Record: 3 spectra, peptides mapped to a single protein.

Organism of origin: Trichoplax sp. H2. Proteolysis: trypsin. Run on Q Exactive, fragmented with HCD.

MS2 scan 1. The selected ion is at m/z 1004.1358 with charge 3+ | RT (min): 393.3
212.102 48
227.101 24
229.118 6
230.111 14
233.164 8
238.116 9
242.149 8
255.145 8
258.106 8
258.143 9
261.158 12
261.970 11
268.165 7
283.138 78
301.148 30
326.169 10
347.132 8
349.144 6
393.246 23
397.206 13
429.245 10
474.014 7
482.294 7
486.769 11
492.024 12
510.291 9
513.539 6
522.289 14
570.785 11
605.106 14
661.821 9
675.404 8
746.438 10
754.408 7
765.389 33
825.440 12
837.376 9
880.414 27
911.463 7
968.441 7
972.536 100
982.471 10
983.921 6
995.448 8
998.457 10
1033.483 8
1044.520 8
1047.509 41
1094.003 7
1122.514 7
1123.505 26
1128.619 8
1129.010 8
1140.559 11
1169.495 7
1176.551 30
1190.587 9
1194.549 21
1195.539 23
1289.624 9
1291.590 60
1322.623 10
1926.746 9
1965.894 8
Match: AASAKPEVAIFDEDDEKAQDDGWEFVK
Est. probability: 99%
Assignments: 212.102 is b3-H2O; 227.101 is internal PE; 229.118 is internal EV; 230.111 is b3; 233.164 is internal IF-CO; 255.145 is b6-NH3^2+; 258.143 is internal EK; 261.158 is internal IF; 283.138 is b4-H2O; 301.148 is b4; 326.169 is internal PEV; 393.246 is y3; 397.206 is internal PEVA; 429.245 is b5; 510.291 is internal PEVAI; 522.289 is y4; 661.821 is y11^2+; 754.408 is b8; 765.389 is y6; 825.440 is b9; 880.414 is y7; 995.448 is y8; 998.457 is precursor-NH3^3+; 1123.505 is y9; 1129.010 is y19^2+; 1176.551 is y10-H2O; 1194.549 is y10; 1291.590 is y22^2+; 1322.623 is y11

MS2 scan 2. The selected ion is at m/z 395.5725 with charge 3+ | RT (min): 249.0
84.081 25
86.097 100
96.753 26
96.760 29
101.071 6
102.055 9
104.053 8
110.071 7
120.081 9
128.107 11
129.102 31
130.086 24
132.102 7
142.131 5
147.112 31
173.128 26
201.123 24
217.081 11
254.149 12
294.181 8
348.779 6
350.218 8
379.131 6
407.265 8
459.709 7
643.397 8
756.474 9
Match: VTDLIHVLFK
Est. probability: 99%
Assignments: 84.081 is Imm-K-NH3; 86.097 is Imm-L/I; 110.071 is Imm-H; 120.081 is Imm-F; 129.102 is y1-H2O; 130.086 is y1-NH3; 147.112 is y1; 173.128 is a2; 201.123 is b2; 217.081 is internal TD; 294.181 is y2; 350.218 is internal IHV; 407.265 is y3; 643.397 is y5; 756.474 is y6

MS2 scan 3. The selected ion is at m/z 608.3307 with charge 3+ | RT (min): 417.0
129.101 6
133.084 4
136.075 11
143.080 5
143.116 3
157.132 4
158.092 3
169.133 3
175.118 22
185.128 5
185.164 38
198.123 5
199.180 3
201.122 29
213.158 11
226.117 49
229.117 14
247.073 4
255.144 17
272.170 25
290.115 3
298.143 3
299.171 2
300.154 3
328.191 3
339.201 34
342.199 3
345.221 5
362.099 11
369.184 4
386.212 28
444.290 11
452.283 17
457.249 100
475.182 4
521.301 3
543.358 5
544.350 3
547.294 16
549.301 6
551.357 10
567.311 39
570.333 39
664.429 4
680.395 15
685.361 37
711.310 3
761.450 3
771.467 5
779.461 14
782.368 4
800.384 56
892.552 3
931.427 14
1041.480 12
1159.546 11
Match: VLPQLLDLMDDIANPR
Est. probability: 99%
Assignments: 157.132 is internal IA-CO; 158.092 is y1-NH3; 175.118 is y1; 185.128 is internal IA; 185.164 is a2; 198.123 is internal PQ-CO; 201.122 is internal LD-CO; 213.158 is b2; 226.117 is internal PQ; 229.117 is internal LD; 247.073 is internal MD; 255.144 is y2-NH3; 272.170 is y2; 299.171 is internal IAN; 300.154 is internal DIA; 339.201 is internal LPQ; 342.199 is internal LLD; 362.099 is internal MDD; 369.184 is y3-NH3; 386.212 is y3; 452.283 is internal LPQL; 457.249 is y4; 475.182 is internal DLMD; 551.357 is b5; 567.311 is internal PQLLD; 570.333 is y5; 664.429 is b6; 680.395 is internal PQLLDL; 685.361 is y6; 761.450 is b7-H2O; 779.461 is b7; 782.368 is y7-H2O; 800.384 is y7; 892.552 is b8; 931.427 is y8; 1159.546 is y10

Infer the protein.
TOG domain-containing protein (TRIADDRAFT_51271, B3RI53, Trichoplax adhaerens).

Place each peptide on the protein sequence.
VLPQLLDLMDDIANPR (437-452), AASAKPEVAIFDEDDEKAQDDGWEFVK (628-654), VTDLIHVLFK (824-833).

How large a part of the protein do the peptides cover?
53 of 1058 residues, which is 5%.